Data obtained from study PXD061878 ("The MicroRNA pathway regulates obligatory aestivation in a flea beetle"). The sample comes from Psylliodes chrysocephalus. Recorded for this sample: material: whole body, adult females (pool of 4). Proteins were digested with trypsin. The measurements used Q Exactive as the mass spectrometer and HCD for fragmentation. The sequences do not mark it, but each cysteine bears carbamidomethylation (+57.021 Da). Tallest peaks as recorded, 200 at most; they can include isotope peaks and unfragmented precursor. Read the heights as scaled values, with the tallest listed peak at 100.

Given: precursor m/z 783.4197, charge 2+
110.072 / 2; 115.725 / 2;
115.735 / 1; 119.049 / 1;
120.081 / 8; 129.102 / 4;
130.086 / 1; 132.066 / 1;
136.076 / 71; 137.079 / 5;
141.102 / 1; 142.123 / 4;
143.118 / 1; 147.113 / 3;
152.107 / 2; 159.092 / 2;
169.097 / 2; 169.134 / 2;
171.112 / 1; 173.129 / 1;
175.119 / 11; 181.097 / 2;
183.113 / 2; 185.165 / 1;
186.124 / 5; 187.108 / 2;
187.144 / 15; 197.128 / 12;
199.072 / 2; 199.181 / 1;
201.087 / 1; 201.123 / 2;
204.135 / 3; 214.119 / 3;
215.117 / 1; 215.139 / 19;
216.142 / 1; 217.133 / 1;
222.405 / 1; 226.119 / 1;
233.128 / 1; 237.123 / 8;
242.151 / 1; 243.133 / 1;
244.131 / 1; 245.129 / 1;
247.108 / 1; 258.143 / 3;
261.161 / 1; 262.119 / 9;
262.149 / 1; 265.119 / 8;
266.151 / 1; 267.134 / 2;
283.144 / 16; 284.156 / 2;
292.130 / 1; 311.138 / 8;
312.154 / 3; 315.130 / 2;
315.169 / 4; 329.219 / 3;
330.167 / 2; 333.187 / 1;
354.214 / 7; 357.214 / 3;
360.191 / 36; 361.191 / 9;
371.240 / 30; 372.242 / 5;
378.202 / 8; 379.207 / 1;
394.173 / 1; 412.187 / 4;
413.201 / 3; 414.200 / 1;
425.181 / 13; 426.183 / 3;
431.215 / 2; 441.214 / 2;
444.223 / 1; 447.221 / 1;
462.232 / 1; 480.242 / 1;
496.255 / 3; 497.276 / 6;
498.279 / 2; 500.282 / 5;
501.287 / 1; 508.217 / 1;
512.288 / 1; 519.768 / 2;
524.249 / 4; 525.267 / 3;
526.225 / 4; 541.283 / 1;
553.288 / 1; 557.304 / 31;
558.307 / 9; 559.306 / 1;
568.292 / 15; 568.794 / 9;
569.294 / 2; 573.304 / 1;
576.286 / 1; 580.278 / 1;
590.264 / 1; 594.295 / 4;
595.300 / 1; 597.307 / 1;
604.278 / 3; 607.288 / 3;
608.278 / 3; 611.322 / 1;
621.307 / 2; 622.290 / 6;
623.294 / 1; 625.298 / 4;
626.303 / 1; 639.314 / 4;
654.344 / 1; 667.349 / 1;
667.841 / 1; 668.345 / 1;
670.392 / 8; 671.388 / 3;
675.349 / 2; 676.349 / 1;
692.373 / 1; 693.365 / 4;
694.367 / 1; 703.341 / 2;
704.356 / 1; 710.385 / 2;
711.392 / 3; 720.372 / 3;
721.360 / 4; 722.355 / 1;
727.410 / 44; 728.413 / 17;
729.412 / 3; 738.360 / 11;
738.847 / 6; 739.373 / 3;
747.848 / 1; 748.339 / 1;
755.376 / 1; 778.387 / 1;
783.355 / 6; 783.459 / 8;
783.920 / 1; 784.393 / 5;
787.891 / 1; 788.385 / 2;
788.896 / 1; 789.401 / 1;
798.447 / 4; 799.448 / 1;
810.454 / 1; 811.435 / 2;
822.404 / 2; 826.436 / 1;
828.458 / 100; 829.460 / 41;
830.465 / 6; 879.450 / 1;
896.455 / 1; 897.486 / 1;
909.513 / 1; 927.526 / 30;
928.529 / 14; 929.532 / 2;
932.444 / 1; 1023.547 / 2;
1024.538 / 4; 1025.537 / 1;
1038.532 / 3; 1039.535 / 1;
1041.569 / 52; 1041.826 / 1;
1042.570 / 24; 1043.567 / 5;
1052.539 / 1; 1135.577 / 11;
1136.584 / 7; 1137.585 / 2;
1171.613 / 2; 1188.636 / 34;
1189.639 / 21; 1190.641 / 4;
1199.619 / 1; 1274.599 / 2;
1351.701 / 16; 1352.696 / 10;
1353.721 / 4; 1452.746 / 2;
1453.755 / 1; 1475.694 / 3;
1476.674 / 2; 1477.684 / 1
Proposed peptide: LTYFNVTGLGEPVR (prob. 0.99)
Modified residues: none
Elemental formula: C72H112N18O21
Theoretical neutral mass: 1564.8249 Da
Precursor error: -0.1 ppm
Intensity explained: 77%
Backbone bonds with an ion: 12 of 13
Source protein: glutathione transferase (PSYICH_LOCUS2008, A0A9P0G7A7)
Species: Psylliodes chrysocephalus
Precursor neutral mass: 1564.825 Da
Explained peaks:
| m/z | ion |
|---|---|
| 120.08 | immonium F |
| 136.08 | immonium Y |
| 137.08 | immonium Y M+1 |
| 143.12 | GL-CO internal |
| 171.11 | GL internal |
| 173.13 | VT-CO internal |
| 175.12 | y1 |
| 183.11 | VT-H2O internal |
| 186.12 | NV-CO internal |
| 187.14 | a2 |
| 197.13 | b2-H2O |
| 201.12 | VT internal |
| 214.12 | NV internal |
| 215.14 | b2 |
| 216.14 | b2 M+1 |
| 237.12 | TY-CO internal |
| 247.11 | TY-H2O internal |
| 258.14 | VTG internal |
| 262.12 | FN internal |
| 265.12 | TY internal |
| 283.14 | YF-CO internal |
| 311.14 | YF internal |
| 315.17 | NVT internal |
| 354.21 | y3-NH3 |
| 360.19 | b3-H2O |
| 361.19 | b3-H2O M+1 |
| 371.24 | y3 |
| 372.24 | y3 M+1 |
| 378.20 | b3 |
| 379.21 | b3 M+1 |
| 394.17 | TYF-H2O internal |
| 412.19 | TYF internal |
| 425.18 | YFN internal |
| 426.18 | YFN internal M+1 |
| 462.23 | FNVT internal |
| 497.28 | a4 |
| 498.28 | a4 M+1 |
| 500.28 | y4 |
| 501.29 | y4 M+1 |
| 512.29 | y10-H2O^2 |
| 524.25 | YFNV internal |
| 525.27 | b4 |
| 557.30 | y5 |
| 558.31 | y5 M+1 |
| 559.31 | y5 M+2 |
| 611.32 | a5 |
| 621.31 | b5-H2O |
| 622.29 | b5-NH3 |
| 623.29 | b5-NH3 M+1 |
| 639.31 | b5 |
| 667.35 | y12-H2O^2 |
| 667.84 | y12-NH3^2 |
| 668.35 | y12-NH3^2 M+1 |
| 670.39 | y6 |
| 710.39 | y7-NH3 |
| 720.37 | b6-H2O |
| 721.36 | b6-NH3 |
| 727.41 | y7 |
| 728.41 | y7 M+1 |
| 729.41 | y7 M+2 |
| 810.45 | y8-H2O |
| 811.44 | y8-NH3 |
| 822.40 | b7-NH3 |
| 828.46 | y8 |
| 829.46 | y8 M+1 |
| 830.47 | y8 M+2 |
| 896.46 | b8 |
| 909.51 | y9-H2O |
| 927.53 | y9 |
| 928.53 | y9 M+1 |
| 929.53 | y9 M+2 |
| 1024.54 | y10-NH3 |
| 1025.54 | y10-NH3 M+1 |
| 1041.57 | y10 |
| 1042.57 | y10 M+1 |
| 1043.57 | y10 M+2 |
| 1171.61 | y11-NH3 |
| 1188.64 | y11 |
| 1189.64 | y11 M+1 |
| 1190.64 | y11 M+2 |
| 1351.70 | y12 |
| 1352.70 | y12 M+1 |
| 1452.75 | y13 |
| 1453.76 | y13 M+1 |